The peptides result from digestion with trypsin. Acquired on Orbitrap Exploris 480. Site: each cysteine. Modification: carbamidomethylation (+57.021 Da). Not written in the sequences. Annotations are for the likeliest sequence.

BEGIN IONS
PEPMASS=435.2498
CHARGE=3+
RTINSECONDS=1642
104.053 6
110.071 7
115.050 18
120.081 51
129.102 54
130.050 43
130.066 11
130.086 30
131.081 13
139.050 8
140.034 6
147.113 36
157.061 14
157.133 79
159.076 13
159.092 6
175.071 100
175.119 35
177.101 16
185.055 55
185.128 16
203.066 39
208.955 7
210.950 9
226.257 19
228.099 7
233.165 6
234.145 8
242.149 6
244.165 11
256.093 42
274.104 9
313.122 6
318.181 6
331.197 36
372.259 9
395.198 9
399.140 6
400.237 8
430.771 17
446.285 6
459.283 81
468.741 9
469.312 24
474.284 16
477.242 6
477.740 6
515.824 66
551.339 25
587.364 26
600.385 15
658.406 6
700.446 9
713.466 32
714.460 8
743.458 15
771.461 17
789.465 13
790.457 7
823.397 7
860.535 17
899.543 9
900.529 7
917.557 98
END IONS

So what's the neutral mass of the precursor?
From (m/z − 1.00728) × 3 we get 1302.728 Da.

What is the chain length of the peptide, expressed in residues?
12 residues long.

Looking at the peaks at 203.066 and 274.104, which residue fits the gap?
Peak-to-peak difference 71.038; matches alanine (A), residue mass 71.037.

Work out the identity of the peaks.
| m/z | ion |
|---|---|
| 175.071 | a2 |
| 917.557 | y8 |
| 459.283 | y8 2+ |
| 157.133 | AL-CO internal |
| 515.824 | y9 2+ |
| 185.055 | b2-H2O |
| 129.102 | y1-H2O |
| 120.081 | imm F |
| 256.093 | b3-H2O |
| 203.066 | b2 |
| 147.113 | y1 |
| 331.197 | y3 |
| 713.466 | y6 |
| 130.086 | y1-NH3 |
| 551.339 | y10 2+ |
| 430.771 | y7 2+ |
| 860.535 | y7 |
| 474.284 | GFLR internal |
| 185.128 | AL internal |
| 600.385 | y5 |
| 159.076 | SA internal |
| 131.081 | SA-CO internal |
| 899.543 | y8-H2O |
| 274.104 | b3 |
| 234.145 | y2 |
| 900.529 | y8-NH3 |
| 318.181 | LGF internal |
| 242.149 | ALG internal |

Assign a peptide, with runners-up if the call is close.
DSALGFLRIPSK [99%]

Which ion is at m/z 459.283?
m/z 459.283 is due to y8 2+, that is, the last 8 residues (GFLRIPSK), charge 2+.

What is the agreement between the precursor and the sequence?
A theoretical m/z of 435.2505 puts the error at -1.5 ppm.

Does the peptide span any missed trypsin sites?
1, located after R8.

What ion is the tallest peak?
The signal at m/z 175.071 corresponds to a2, namely the first 2 residues (DS), charge 1+, minus CO.